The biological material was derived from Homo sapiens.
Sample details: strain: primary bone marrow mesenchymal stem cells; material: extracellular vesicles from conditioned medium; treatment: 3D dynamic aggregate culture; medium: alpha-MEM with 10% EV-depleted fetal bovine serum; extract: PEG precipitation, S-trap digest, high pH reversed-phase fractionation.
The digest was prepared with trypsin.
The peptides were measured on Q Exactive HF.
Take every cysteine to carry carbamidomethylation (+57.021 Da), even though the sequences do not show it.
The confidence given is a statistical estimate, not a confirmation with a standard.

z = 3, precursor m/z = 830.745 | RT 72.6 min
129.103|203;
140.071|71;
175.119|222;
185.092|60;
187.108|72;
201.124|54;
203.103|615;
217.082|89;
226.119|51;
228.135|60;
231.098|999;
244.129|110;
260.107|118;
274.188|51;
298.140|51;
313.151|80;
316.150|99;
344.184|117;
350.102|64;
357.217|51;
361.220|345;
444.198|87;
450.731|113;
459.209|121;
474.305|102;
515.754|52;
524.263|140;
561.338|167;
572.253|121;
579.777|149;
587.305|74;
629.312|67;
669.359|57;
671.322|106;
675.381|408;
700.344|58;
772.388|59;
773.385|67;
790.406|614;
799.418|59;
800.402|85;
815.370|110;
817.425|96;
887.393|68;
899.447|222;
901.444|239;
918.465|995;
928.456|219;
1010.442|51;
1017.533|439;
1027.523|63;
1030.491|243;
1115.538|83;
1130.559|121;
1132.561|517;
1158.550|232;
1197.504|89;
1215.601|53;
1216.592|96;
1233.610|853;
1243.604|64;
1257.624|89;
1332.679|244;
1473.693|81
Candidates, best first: unknown
Neutral mass: 2489.213 Da